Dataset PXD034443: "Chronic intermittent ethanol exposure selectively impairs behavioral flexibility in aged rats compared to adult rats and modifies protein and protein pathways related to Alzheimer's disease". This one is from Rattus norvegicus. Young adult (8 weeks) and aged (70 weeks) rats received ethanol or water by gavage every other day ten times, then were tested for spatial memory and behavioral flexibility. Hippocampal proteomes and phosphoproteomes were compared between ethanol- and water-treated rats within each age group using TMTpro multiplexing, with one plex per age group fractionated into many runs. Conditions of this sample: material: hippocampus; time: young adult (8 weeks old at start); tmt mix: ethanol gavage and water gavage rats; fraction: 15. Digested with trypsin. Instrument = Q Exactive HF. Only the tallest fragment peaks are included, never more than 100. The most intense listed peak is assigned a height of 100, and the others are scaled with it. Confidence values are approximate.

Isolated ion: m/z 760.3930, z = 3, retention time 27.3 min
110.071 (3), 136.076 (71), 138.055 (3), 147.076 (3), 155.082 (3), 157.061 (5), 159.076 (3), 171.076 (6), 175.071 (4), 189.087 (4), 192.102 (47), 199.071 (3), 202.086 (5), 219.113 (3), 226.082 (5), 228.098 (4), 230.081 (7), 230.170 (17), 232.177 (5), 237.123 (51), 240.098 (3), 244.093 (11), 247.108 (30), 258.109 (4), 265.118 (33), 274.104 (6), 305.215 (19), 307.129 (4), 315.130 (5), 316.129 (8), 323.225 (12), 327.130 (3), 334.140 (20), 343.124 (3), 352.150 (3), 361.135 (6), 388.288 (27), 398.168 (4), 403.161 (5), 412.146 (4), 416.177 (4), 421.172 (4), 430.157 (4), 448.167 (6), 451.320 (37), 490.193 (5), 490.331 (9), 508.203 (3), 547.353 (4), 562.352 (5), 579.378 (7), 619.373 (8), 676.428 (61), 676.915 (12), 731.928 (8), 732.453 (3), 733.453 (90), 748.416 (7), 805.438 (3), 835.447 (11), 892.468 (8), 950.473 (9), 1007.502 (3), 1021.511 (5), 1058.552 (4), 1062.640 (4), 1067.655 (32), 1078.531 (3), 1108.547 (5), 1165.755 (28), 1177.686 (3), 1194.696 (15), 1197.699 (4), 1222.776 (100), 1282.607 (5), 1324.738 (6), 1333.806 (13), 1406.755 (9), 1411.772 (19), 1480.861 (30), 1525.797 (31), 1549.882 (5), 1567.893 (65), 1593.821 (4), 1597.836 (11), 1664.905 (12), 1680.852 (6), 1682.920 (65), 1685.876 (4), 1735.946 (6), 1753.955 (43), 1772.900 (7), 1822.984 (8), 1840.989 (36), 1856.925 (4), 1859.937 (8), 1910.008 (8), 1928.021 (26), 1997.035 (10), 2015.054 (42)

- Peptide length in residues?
  16 residues.

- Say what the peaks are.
  * 451.320 = y1
* 579.378 = y2
* 676.428 = y3
* 733.453 = y4
* 1165.755 = y5
* 1222.776 = y6
* 1480.861 = y8
* 1567.893 = y9
* 1682.920 = y10
* 1753.955 = y11
* 1840.989 = y12
* 1928.021 = y13
* 2015.054 = y14
* 1058.552 = y15(2+)
* 265.118 = b2
* 352.150 = b3
* 562.352 = y2-NH3
* 1333.806 = y7-H2O
* 731.928 = y8-H2O(2+)
* 1549.882 = y9-H2O
* 1664.905 = y10-H2O
* 1735.946 = y11-H2O
* 1822.984 = y12-H2O
* 1910.008 = y13-H2O
* 1997.035 = y14-H2O
* 247.108 = b2-H2O
* 334.140 = b3-H2O
* 421.172 = b4-H2O
* 508.203 = b5-H2O
* 237.123 = a2
* 147.076 = internal SS-CO
* 155.082 = internal GP
* 157.061 = internal SS-H2O
* 159.076 = internal SA
* 171.076 = internal TS-H2O
* 175.071 = internal SS
* 189.087 = internal TS
* 274.104 = internal SAD
* 361.135 = internal SSAD
* 490.331 = internal GK[+304.2071]
* 547.353 = internal GK[+304.2071]G
* 619.373 = internal EGK[+304.2071]
* 748.416 = internal EEGK[+304.2071]
* 136.076 = imm Y
* 305.215 = whole tag

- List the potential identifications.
  YTSSSADSEEGK[+304.2071]GPQK[+304.2071]
Conf.: secure
Lower-ranked matches: none close

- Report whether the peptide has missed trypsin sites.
  The count is 1, after K12.